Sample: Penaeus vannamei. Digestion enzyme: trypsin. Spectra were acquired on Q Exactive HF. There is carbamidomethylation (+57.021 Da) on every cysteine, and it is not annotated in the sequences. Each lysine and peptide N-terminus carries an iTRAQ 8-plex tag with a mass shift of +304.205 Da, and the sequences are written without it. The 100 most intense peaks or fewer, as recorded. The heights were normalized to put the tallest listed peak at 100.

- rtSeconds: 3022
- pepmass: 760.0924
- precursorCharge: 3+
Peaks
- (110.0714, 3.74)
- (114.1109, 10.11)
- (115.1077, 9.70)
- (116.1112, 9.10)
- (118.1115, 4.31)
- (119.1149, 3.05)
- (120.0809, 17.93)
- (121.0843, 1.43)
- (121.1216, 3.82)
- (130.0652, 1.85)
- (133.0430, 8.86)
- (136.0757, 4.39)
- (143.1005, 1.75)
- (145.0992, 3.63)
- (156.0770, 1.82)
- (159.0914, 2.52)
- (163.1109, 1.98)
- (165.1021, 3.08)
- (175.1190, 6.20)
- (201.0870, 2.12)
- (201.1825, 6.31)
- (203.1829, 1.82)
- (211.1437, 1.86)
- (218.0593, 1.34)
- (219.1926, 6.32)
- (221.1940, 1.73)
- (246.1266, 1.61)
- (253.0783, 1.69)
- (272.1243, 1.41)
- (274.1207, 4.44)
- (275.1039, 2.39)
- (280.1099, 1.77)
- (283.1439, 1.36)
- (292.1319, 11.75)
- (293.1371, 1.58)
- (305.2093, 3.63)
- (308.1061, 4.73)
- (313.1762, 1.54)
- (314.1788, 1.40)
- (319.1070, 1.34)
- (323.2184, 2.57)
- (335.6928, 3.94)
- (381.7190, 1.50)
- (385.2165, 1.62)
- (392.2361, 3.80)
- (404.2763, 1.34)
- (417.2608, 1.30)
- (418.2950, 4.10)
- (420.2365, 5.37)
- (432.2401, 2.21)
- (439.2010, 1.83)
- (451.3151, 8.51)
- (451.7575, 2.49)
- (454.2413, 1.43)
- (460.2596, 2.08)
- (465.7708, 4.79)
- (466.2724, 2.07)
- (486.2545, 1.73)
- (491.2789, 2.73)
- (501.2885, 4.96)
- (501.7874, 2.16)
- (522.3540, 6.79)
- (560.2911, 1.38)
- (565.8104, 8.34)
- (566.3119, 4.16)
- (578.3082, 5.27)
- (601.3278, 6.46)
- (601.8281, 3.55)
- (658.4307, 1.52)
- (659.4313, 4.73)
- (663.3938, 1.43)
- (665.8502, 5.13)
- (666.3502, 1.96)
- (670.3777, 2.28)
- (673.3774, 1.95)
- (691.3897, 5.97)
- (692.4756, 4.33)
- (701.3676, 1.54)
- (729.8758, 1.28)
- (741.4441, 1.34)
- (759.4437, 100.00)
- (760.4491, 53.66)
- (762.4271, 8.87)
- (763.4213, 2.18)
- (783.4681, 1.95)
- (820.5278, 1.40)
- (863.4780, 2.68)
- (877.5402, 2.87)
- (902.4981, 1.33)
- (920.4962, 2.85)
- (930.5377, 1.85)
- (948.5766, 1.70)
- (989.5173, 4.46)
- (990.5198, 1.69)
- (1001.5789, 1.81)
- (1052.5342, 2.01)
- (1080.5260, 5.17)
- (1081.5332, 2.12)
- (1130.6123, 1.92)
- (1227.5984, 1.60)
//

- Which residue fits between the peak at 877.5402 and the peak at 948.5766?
  Observed difference: 71.0364. Matching residue: alanine (A). Residue mass: 71.0371.

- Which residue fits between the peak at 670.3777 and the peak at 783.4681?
  The gap comes to 113.0904. The residue that fits is leucine or isoleucine (L/I), residue mass 113.0841.

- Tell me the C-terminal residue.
  Lysine, K.

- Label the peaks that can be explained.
  y1 +K	451.3151
y2 +A	522.3540
y7	877.5402
y8 +A	948.5766
b1 +I	418.2950
b3 +HD	670.3777
b3(2+)	335.6928
b4 +L	783.4681
b4(2+)	392.2361
b5 +F	930.5377
b5(2+)	465.7708
b6 +A	1001.5789
b6(2+)	501.2885
b7 +E	1130.6123
b7(2+)	565.8104
b8(2+) +A	601.3278
b9(2+) +E	665.8502
b10(2+) +A	701.3676
b11(2+) +G	729.8758
internal-AEA	272.1243
imm. H	110.0714
intact tag	305.2093
tag reporter	114.1109
tag reporter	115.1077
tag reporter	116.1112
tag reporter	118.1115
tag reporter	119.1149
tag reporter	121.1216
b5(2+) M+1	466.2724
b6(2+) M+1	501.7874
b7(2+) M+1	566.3119
b8(2+) M+1	601.8281
b9(2+) M+1	666.3502

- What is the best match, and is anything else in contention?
  IHDLFAEAEAGGAGLAK
Posterior probability: 0.99
Other possibilities: none

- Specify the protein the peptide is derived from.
  Hemocyanin (A0A1Y0DT76), residues 549 to 565 (not unique: other genes encoding it, 4).

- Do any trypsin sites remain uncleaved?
  None were missed.